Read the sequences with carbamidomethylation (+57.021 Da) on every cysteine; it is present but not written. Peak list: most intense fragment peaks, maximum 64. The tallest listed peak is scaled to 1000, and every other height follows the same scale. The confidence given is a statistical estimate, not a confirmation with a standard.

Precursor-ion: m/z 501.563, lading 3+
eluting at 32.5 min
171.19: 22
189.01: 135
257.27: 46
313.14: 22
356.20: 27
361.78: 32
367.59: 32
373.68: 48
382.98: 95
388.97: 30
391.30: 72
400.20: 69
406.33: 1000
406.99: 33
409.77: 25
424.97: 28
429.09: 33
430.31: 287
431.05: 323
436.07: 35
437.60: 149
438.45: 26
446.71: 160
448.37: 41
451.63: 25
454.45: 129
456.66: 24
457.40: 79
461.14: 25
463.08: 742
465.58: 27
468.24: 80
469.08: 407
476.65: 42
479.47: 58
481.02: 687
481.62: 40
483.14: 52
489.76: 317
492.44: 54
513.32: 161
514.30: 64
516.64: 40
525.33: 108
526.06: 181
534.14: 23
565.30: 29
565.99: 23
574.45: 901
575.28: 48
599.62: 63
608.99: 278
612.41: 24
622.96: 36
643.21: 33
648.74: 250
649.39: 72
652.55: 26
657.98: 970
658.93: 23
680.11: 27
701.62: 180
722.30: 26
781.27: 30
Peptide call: TSS(ph)PLRTS(ph)PQLR (prob. 90%); or TSS(ph)PLRT(ph)SPQLR (prob. 5%)
Same sequence; the site is what is uncertain.
Formula: C56H101N19O25P2
Intensity explained: 41%
Observed mass: 1501.667 Da
Order taken from the database: L5-R6, T7-S8, P9-R12
Explained peaks, assuming the first: b2 189.01, b3 356.20, y6++ 391.30, b8-H3PO4++ 446.71, b5-H3PO4 or y11+++ 468.24, parent-H3PO4+++ 469.08, y4 513.32, y4 iso1 514.30, y9-H3PO4++ 525.33, y8++ 526.06, y9++ 574.45, y10-H2O++ 648.74, y10++ 657.98, y11++ 701.62, b6 722.30, y6 781.27

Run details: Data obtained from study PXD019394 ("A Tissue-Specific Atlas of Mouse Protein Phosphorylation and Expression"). Sample species: Mus musculus. The proteins had been digested by trypsin. Acquisition: CID on LTQ Orbitrap. Fragment masses are of low resolution, good to about 0.5 m/z.